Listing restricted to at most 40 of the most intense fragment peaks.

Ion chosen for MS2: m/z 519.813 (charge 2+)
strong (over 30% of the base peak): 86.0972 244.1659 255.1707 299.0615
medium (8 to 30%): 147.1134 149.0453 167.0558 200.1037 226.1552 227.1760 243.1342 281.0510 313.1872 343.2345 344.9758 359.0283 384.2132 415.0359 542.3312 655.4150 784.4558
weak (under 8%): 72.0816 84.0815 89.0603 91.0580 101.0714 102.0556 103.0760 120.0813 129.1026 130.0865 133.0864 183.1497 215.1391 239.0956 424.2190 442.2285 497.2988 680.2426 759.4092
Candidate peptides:
#1 (fo)-LLEIAQVPK	0.85
Mods: formylation on the N-terminus | Calculated monoisotopic mass: 1037.6121 Da | Bonds covered: 6 of 8 | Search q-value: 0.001 | Residues the ladder does not order: L1-L2, A5-Q6
Fragment ions: 72.0816 [immonium V], 84.0815 [immonium K-NH3], 86.0972 [immonium L/I], 101.0714 [immonium Q], 102.0556 [immonium E], 129.1026 [y1-H2O], 130.0865 [y1-NH3], 147.1134 [y1], 200.1037 [internal-AQ], 215.1391 [internal-LE-CO], 226.1552 [y2-H2O], 227.1760 [a2], 243.1342 [internal-LE], 244.1659 [y2], 255.1707 [b2], 313.1872 [internal-IAQ], 343.2345 [y3], 384.2132 [b3], 442.2285 [internal-EIAQ], 497.2988 [b4], 542.3312 [y5], 655.4150 [y6], 784.4558 [y7]

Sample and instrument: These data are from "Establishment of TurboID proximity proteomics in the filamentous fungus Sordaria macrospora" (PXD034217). Sample organism: Sordaria macrospora. Conditions of this sample: material: mycelium; medium: Sordaria Westergaard's medium with 50 nM biotin and 40 mg/L arginine; time: 4 days growth; treatment: biotin boost 10 µM, 30 min; extract: biotin affinity purification (Strep-Tactin). Digest: trypsin. These spectra were measured on Q Exactive HF. Where isotope peaks gave a fragment's charge, it was converted to its singly charged m/z.